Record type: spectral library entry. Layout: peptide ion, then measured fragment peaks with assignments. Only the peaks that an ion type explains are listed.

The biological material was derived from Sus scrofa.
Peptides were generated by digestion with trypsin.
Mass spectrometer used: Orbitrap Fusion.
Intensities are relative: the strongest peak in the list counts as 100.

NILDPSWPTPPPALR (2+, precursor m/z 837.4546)
> 159.09 (4) (imm W)
> 175.12 (4) (y1)
> 200.14 (31) (a2)
> 228.13 (15) (b2)
> 341.22 (7) (b3)
> 353.16 (5) (int PSW-H2O)
> 371.17 (3) (int PSW)
> 456.25 (7) (b4)
> 517.80 (5) (y9++)
> 609.84 (10) (y11++)
> 650.40 (25) (y6)
> 751.44 (5) (y7)
> 808.40 (10) (b7-H2O)
> 826.41 (11) (b7)
> 830.49 (3) (y8-H2O)
> 848.50 (100) (y8)
> 1034.58 (10) (y9)
> 1121.61 (6) (y10)
> 1218.66 (62) (y11)
> 1333.69 (17) (y12)
> 1446.77 (12) (y13)
Assignment confidence: 99%